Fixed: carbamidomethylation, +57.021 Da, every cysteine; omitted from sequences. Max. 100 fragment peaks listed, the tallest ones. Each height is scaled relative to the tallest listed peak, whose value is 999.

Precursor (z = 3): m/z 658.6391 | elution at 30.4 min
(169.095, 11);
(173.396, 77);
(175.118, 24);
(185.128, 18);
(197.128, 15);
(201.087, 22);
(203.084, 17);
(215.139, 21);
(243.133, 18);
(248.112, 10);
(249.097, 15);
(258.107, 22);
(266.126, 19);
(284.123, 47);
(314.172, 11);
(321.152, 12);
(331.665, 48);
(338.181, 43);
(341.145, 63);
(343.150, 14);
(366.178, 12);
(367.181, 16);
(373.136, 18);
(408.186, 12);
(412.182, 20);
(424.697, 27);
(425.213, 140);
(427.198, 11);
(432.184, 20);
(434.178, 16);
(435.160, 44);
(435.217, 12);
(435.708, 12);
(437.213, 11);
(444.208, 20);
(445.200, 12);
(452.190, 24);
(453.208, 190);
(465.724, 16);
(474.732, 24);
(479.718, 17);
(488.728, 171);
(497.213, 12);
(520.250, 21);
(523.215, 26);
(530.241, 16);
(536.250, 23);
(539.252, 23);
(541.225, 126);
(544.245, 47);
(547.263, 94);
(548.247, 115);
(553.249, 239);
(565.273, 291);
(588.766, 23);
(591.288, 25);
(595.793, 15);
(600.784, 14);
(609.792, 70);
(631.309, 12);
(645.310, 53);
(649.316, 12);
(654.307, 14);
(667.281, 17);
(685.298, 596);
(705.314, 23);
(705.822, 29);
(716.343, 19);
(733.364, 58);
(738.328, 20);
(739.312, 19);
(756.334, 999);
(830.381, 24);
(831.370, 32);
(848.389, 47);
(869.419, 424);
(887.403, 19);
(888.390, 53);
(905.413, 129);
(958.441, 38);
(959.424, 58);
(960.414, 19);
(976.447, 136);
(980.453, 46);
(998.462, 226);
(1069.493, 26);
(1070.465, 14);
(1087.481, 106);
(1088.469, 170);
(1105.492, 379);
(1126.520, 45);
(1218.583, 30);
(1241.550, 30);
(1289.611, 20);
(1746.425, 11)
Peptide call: QHGEIPADGAEIAMESYR
Chance of being right: 0.99
Calculated mass: 1972.8949 Da | Precursor error: +0.3 ppm | Matched intensity: 93% | Bond coverage: 14 of 17 | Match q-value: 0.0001
Fragment ions:
175.118	y1
338.181	y2
425.213	y3
685.298	y5
343.150	y5^2
756.334	y6
869.419	y7
435.217	y7^2
998.462	y8
1069.493	y9
1126.520	y10
1241.550	y11
705.314	y13^2
266.126	b2
452.190	b4
565.273	b5
331.665	b6^2
733.364	b7
367.181	b7^2
848.389	b8
424.697	b8^2
905.413	b9
453.208	b9^2
976.447	b10
488.728	b10^2
1105.492	b11
553.249	b11^2
1218.583	b12
609.792	b12^2
1289.611	b13
645.310	b13^2
321.152	y2-NH3
408.186	y3-NH3
536.250	y4-H2O
667.281	y5-H2O
738.328	y6-H2O
739.312	y6-NH3
980.453	y8-H2O
248.112	b2-H2O
249.097	b2-NH3
434.178	b4-H2O
435.160	b4-NH3
547.263	b5-H2O
548.247	b5-NH3
716.343	b7-NH3
830.381	b8-H2O
831.370	b8-NH3
887.403	b9-H2O
888.390	b9-NH3
444.208	b9-H2O^2
958.441	b10-H2O
959.424	b10-NH3
479.718	b10-H2O^2
1087.481	b11-H2O
1088.469	b11-NH3
544.245	b11-H2O^2
600.784	b12-H2O^2
169.095	internal-PA
185.128	internal-IA
201.087	internal-AE
203.084	internal-AM
215.139	internal-EI-CO
243.133	internal-EI
258.107	internal-GAE
284.123	internal-PAD
314.172	internal-AEI
341.145	internal-PADG
373.136	internal-DGAE
412.182	internal-PADGA
437.213	internal-HGEI
541.225	internal-PADGAE
705.822	y13^2 iso1

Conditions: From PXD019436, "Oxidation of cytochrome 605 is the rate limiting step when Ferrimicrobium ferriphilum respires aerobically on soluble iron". The sample under study is from Ferrimicrobium acidiphilum DSM 19497. Experimental condition: run type: fraction series; strain: DSM 19497; material: cells; fraction: basic reverse phase fraction 05. Cleavage enzyme: trypsin. How were the spectra acquired? On Orbitrap Fusion, using HCD.